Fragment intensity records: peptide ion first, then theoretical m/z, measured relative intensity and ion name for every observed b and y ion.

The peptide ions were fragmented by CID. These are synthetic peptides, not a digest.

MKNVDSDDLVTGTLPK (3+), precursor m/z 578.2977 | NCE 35
	(237.131 1) [b4++]
	(244.166 92) [y2]
	(258.163 25) [y5++]
	(260.143 29) [b2]
	(308.687 80) [y6++]
	(338.160 2) [b6++]
	(357.250 41) [y3]
	(358.221 125) [y7++]
	(374.186 3) [b3]
	(395.674 14) [b7++]
	(414.763 27) [y8++]
	(453.187 65) [b8++]
	(458.297 60) [y4]
	(472.277 28) [y9++]
	(473.254 27) [b4]
	(509.729 243) [b9++]
	(515.319 398) [y5]
	(559.263 874) [b10++]
	(573.306 1) [y11++]
	(588.281 46) [b5]
	(609.787 283) [b11++]
	(616.366 1000) [y6]
	(630.820 36) [y12++]
	(638.298 36) [b12++]
	(675.313 44) [b6]
	(680.354 21) [y13++]
	(688.822 80) [b13++]
	(715.435 359) [y7]
	(737.375 31) [y14++]
	(745.364 114) [b14++]
	(790.340 22) [b7]
	(793.890 25) [b15++]
	(801.423 31) [y15++]
	(828.519 20) [y8]
	(905.367 75) [b8]
	(943.546 10) [y9]
	(1018.451 186) [b9]
	(1058.573 7) [y10]
	(1117.519 48) [b10]
	(1145.605 2) [y11]
	(1218.567 1) [b11]
	(1260.632 2) [y12]
	(1376.636 1) [b13]

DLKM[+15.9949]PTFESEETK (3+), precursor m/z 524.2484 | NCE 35
	(147.113 2) [y1]
	(189.105 5) [y3++]
	(229.118 208) [b2]
	(248.160 133) [y2]
	(252.628 18) [b4++]
	(297.142 71) [y5++]
	(301.154 10) [b5++]
	(351.678 537) [b6++]
	(357.213 49) [b3]
	(361.664 35) [y6++]
	(377.203 38) [y3]
	(425.212 172) [b7++]
	(435.198 287) [y7++]
	(485.722 183) [y8++]
	(489.734 267) [b8++]
	(504.249 132) [b4]
	(506.246 344) [y4]
	(533.250 33) [b9++]
	(534.248 87) [y9++]
	(593.278 490) [y5]
	(601.301 19) [b5]
	(607.766 113) [y10++]
	(671.813 1000) [y11++]
	(702.349 159) [b6]
	(712.816 184) [b12++]
	(722.320 516) [y6]
	(728.355 21) [y12++]
	(849.417 68) [b7]
	(869.389 476) [y7]
	(970.436 2) [y8]
	(978.460 12) [b8]
	(1065.492 1) [b9]
	(1067.489 13) [y9]
	(1214.525 2) [y10]

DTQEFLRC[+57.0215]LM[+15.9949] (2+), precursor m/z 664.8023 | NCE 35
	(217.082 9) [b2]
	(279.137 73) [y2]
	(345.140 21) [b3]
	(428.214 15) [y6++]
	(439.168 244) [y3]
	(445.722 7) [b7++]
	(474.183 128) [b4]
	(492.736 12) [y7++]
	(525.737 109) [b8++]
	(556.765 201) [y8++]
	(582.279 145) [b9++]
	(595.269 781) [y4]
	(607.289 55) [y9++]
	(621.251 186) [b5]
	(708.353 384) [y5]
	(734.336 331) [b6]
	(855.422 350) [y6]
	(890.437 430) [b7]
	(984.464 185) [y7]
	(1050.467 167) [b8]
	(1112.523 17) [y8]
	(1163.551 1000) [b9]
	(1213.570 1) [y9]

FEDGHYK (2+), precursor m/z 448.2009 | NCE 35
	(147.113 91) [y1]
	(277.118 250) [b2]
	(293.616 39) [b5++]
	(310.145 183) [y5++]
	(310.176 183) [y2]
	(374.667 47) [y6++]
	(375.148 41) [b6++]
	(392.145 182) [b3]
	(504.257 170) [y4]
	(586.226 186) [b5]
	(619.283 1000) [y5]
	(748.326 208) [y6]
	(749.289 228) [b6]

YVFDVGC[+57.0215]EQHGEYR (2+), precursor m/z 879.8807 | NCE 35
	(263.139 62) [b2]
	(338.182 247) [y2]
	(410.207 11) [b3]
	(467.225 26) [y3]
	(524.246 327) [y4]
	(525.234 275) [b4]
	(568.233 78) [y9++]
	(617.767 634) [y10++]
	(624.303 52) [b5]
	(661.305 525) [y5]
	(675.281 128) [y11++]
	(681.324 15) [b6]
	(711.293 58) [b12++]
	(748.815 583) [y12++]
	(789.364 145) [y6]
	(841.355 28) [b7]
	(918.406 150) [y7]
	(970.398 54) [b8]
	(1078.437 168) [y8]
	(1098.456 88) [b9]
	(1135.458 1000) [y9]
	(1234.527 256) [y10]
	(1235.515 239) [b10]
	(1292.536 58) [b11]
	(1349.554 137) [y11]
	(1421.579 196) [b12]
	(1496.622 128) [y12]
	(1584.642 38) [b13]